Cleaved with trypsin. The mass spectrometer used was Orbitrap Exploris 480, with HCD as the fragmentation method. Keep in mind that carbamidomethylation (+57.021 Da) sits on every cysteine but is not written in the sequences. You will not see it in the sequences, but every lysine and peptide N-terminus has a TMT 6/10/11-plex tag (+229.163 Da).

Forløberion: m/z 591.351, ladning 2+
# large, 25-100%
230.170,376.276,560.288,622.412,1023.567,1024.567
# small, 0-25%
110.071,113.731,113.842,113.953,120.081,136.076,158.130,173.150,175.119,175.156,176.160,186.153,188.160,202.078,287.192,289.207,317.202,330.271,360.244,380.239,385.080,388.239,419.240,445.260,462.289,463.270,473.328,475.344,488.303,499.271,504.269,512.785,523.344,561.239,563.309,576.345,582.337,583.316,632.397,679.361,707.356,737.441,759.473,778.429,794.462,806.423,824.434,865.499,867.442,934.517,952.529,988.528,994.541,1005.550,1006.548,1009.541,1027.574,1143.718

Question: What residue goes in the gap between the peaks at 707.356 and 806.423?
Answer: The residue matching the gap of 99.067 is valine (V), residue mass 99.068.

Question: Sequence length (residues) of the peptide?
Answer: 7 residues long.

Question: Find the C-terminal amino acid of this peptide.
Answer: Lysine, written K.

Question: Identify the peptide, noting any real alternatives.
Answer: SAGDFVK (confident)

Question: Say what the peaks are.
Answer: y1 = 376.276, y2 = 475.344, y3 = 622.412, y4 = 737.441, y5 = 794.462, y6 = 865.499, b1 = 317.202, b2 = 388.239, b3 = 445.260, b4 = 560.288, b5 = 707.356, b6 = 806.423, a1 = 289.207, a2 = 360.244, a5 = 679.361, a6 = 778.429, imm F = 120.081, intact tag = 230.170

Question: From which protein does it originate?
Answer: Small ribosomal subunit protein bS1 (EG352_22115, A0A1Z3VXW2, Chryseobacterium indologenes), residues 348 to 354 (shared; other genes: 3).

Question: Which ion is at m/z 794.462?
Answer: m/z 794.462 represents y5, namely the last 5 residues (GDFVK), charge 1+.